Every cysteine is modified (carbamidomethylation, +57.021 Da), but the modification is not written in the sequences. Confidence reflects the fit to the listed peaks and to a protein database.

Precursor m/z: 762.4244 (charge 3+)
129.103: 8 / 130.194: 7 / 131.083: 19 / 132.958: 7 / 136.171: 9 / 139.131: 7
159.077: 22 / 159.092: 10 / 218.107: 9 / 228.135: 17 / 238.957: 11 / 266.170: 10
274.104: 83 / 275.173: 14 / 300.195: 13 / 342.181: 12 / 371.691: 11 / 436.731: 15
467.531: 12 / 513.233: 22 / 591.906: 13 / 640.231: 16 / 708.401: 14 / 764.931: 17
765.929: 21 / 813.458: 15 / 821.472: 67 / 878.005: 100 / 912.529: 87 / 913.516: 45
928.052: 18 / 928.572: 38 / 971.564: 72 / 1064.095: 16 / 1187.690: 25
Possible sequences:
1. SAN[Deamidated]ASVILNVQFKPEIAQVGAK	very likely
Precursor error: +3.8 ppm; Matched intensity: 38%; Bond coverage: 6 of 21; Protein: Transmembrane protein 25 (TMEM25, Q86YD3); Location: 117-138; Species: Homo sapiens
Labelled peaks: y_1-H2O (129.103); a_2 (131.083); b_2 (159.077); int LN (228.135); b_3 (274.104); y_3 (275.173); int SVI (300.195); int NVQ (342.181); b_6-H2O (513.233); y_14^2+ (764.931); y_15^2+ (821.472); y_20^2+ (1064.095); y_11 (1187.690)

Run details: Organism of origin: Homo sapiens. For digestion, trypsin was used. Which fragmentation method? HCD.